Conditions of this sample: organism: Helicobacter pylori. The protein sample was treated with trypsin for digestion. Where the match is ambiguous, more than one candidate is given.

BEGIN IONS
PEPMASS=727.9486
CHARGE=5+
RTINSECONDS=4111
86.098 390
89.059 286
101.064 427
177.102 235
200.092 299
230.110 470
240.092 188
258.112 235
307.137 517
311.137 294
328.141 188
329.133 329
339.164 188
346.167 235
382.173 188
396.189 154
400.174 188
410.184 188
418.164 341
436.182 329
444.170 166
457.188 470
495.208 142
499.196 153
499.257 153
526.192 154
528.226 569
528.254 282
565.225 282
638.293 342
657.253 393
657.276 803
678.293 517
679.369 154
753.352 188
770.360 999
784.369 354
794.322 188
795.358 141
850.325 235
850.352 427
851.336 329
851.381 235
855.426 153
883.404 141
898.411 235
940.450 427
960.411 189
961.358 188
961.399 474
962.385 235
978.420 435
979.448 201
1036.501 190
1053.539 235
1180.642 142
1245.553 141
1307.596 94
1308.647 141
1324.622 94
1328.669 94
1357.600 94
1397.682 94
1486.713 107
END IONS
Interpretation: AEAQAEILNLAKQVANNFHSIQGPIQGDLEEC(+57.02)K
Confidence: high
Calculated mass: 3634.8050 Da
Precursor mass error: -27.0 ppm
Bond coverage: 12 of 32
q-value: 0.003
Measured neutral mass: 3634.707 Da
Stretches of unproven order: A1-Q4, A5-N9, A11-K12, Q13-S20, I21-Q22, G23-I25, G27-D28, C32-K33
What each peak is: Imm-L/I = 86.098, y2 = 307.137, b4-H2O = 382.173, b4 = 400.174, y3-H2O = 418.164, y3 = 436.182, y4 = 565.225, y5 = 678.293, y21^3 = 795.358, y7 = 850.352, b9 = 940.450, y8-H2O = 960.411, y8-NH3 = 961.399, y8 = 978.420, b10-NH3 = 1036.501, b10 = 1053.539, y11 = 1245.553, y13 = 1486.713